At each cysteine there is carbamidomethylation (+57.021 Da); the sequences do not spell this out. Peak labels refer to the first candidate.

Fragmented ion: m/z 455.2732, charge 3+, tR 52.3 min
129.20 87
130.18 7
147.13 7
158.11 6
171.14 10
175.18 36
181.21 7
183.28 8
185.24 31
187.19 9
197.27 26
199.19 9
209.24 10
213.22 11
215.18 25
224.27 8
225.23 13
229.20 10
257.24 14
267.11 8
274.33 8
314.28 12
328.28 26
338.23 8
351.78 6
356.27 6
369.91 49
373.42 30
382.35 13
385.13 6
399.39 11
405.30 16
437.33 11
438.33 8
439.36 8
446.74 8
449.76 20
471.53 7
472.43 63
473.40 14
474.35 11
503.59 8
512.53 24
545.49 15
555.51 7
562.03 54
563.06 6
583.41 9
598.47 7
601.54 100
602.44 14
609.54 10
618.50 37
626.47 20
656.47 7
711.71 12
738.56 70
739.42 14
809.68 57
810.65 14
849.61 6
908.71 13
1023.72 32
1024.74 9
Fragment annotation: 175.18 (y1); 224.27 (b2-H2O); 225.23 (b2-NH3); 274.33 (y2); 356.27 (y3-NH3); 369.91 (y6 2+); 373.42 (y3); 382.35 (b7 2+); 405.30 (y7 2+); 449.76 (precursor-H2O 3+); 472.43 (y4); 473.40 (y4 iso1); 503.59 (y9-H2O 2+); 512.53 (y9 2+); 555.51 (b5); 562.03 (y10 2+); 601.54 (y5); 602.44 (y5 iso1); 618.50 (y11 2+); 626.47 (b6); 738.56 (y6); 739.42 (y6 iso1); 809.68 (y7); 810.65 (y7 iso1); 908.71 (y8); 1023.72 (y9); 1024.74 (y9 iso1)
First choice: KLVDVAHEVVVR, secure
Theoretical neutral mass: 1362.7983 Da
Precursor error: -0.4 ppm
Cleavages seen: 11 of 11
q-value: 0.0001
Stretches of unproven order: none

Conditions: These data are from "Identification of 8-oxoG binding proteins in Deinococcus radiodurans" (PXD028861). Taxonomy: Deinococcus radiodurans R1 = ATCC 13939 = DSM 20539. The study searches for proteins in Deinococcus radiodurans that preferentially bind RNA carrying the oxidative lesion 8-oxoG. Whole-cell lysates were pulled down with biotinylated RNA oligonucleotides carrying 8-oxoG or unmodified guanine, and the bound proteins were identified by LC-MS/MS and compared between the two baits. Recorded for this sample: strain: R1 (ATCC 13939); material: whole-cell lysate; genotype: wild type; treatment: 8-oxoG-modified RNA bait; medium: TGY; time: harvested at OD600 0.8; extract: RNA affinity pull-down eluate. enzyme=trypsin. Ion dissociation was performed by HCD. The fragment scans are low resolution (about ±0.5 m/z).